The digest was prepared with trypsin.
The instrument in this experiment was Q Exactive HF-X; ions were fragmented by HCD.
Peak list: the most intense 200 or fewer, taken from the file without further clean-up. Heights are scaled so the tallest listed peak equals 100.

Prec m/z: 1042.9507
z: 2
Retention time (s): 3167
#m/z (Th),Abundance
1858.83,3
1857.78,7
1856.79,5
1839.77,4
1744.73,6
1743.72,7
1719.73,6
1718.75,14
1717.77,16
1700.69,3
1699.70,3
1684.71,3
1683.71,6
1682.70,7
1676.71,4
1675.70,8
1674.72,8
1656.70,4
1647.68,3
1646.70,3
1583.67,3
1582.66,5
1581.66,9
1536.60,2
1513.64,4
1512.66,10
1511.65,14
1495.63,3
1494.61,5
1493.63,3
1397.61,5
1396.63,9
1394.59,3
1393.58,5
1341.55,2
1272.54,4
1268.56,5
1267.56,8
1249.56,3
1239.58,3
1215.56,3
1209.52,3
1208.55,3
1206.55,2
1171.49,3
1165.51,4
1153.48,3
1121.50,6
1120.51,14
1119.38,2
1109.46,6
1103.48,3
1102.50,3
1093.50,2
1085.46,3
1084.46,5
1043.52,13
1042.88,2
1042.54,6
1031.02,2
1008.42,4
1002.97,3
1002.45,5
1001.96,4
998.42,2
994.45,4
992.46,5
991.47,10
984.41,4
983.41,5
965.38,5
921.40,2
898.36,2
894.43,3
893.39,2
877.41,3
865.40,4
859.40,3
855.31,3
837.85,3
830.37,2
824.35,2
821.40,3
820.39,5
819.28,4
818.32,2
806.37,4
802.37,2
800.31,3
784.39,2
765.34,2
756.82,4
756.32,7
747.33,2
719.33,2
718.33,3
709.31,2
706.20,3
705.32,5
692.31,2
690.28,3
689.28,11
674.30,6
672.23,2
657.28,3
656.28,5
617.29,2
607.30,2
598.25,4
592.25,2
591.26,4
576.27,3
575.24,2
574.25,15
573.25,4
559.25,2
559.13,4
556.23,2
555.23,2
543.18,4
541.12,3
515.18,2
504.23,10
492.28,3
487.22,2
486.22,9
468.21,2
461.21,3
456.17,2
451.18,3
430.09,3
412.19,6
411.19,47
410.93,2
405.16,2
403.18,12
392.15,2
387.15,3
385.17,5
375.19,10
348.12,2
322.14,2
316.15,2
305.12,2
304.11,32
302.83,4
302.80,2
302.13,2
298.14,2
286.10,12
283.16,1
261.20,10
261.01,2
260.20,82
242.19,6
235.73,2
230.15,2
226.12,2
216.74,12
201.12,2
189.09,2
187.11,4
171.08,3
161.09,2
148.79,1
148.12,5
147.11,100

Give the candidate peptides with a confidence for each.
* TSDVTSTKGNEFEDYC(triox)LK, probable

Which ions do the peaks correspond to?
147.11: y1, 148.12: y1 isotope, 161.09: a2, 171.08: b2-H2O, 189.09: b2, 201.12: internal-VT, 230.15: internal-TK, 242.19: y2-H2O, 260.20: y2, 261.20: y2 isotope, 286.10: b3-H2O, 298.14: internal-DVT-H2O, 302.13: internal-SDV, 304.11: b3, 305.12: b3 isotope, 316.15: internal-DVT, 375.19: a4, 385.17: b4-H2O, 392.15: internal-FED, 403.18: b4, 411.19: y3, 412.19: y3 isotope, 430.09: internal-DYC(triox), 486.22: b5-H2O, 487.22: b5-H2O isotope, 504.23: b5, 543.18: internal-DYC(triox)L, 559.13: internal-EDYC(triox), 573.25: b6-H2O, 574.25: y4, 591.26: b6, 674.30: b7-H2O, 689.28: y5, 690.28: y5 isotope, 692.31: b7, 747.33: b14-H2O++, 756.32: b14++, 756.82: b14++ isotope, 800.31: y6-H2O, 818.32: y6, 820.39: b8, 821.40: b8 isotope, 837.85: b15++, 859.40: b9-H2O, 877.41: b9, 965.38: y7, 983.41: y17-H2O++, 991.47: b10, 1102.50: b11-H2O, 1103.48: b11-NH3, 1120.51: b11, 1239.58: a12, 1249.56: b12-H2O, 1267.56: b12, 1268.56: b12 isotope, 1393.58: y11, 1394.59: y11 isotope, 1396.63: b13, 1493.63: b14-H2O, 1494.61: y12, 1511.65: b14, 1512.66: b14 isotope, 1581.66: y13, 1582.66: y13 isotope, 1583.67: y13 2nd isotope, 1656.70: b15-H2O, 1674.72: b15, 1682.70: y14, 1683.71: y14 isotope, 1684.71: y14 2nd isotope

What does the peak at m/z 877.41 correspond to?
m/z 877.41 is due to b9, that is, the first 9 residues (TSDVTSTKG), charge 1+.